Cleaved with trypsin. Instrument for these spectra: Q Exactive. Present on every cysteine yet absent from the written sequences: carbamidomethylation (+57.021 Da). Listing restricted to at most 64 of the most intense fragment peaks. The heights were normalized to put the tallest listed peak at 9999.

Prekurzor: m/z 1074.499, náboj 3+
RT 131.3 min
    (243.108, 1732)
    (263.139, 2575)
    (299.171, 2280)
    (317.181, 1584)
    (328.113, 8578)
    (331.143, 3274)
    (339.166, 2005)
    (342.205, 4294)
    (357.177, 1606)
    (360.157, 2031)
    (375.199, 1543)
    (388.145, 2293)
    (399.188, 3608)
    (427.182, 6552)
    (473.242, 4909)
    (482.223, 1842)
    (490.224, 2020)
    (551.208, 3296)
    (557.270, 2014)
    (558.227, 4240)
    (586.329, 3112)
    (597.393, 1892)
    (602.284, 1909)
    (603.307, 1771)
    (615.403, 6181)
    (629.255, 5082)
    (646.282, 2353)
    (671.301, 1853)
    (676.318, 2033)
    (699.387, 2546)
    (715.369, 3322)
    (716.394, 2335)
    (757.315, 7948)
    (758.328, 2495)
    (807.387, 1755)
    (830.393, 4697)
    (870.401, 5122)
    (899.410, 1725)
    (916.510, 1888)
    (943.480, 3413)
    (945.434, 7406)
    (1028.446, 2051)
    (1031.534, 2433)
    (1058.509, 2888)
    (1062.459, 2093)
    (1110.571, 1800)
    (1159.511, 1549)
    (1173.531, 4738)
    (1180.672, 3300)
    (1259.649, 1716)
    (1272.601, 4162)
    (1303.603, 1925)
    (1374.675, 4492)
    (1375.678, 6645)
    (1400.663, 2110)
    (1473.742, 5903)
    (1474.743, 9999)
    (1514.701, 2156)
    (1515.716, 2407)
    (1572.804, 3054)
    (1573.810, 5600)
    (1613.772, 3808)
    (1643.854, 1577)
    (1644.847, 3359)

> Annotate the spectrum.
y3 (317.181) | y9 (945.434) | b3 (342.205) | b4 (473.242) | b5 (586.329) | b6 (715.369) | b7 (830.393) | b8 (943.480) | b9 (1058.509) | b10 (1173.531) | b11 (1272.601) | b12 (1400.663) | b13 (1514.701) | b14 (1613.772) | y3-H2O (299.171) | internal PDD (328.113) | internal MAQ (331.143) | internal IDM (360.157) | internal SNAD (388.145) | internal PDDV (427.182) | internal PDDVMA (629.255) | b13 M+1 (1515.716)

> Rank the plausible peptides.
1. LIDMLEDLDDVQNVYSNADIPDDVMAQLG (0.95)
Looks chimeric with: ELNFAVVDEVDSILIDEAR (2+), giving b3 (357.177) | y3 (375.199) | y4 (490.224) | y5 (603.307) | y6 (716.394) | y8 (916.510) | y9 (1031.534) | y11 (1259.649) | y12 (1374.675) | y13 (1473.742) | y14 (1572.804) | y15 (1643.854)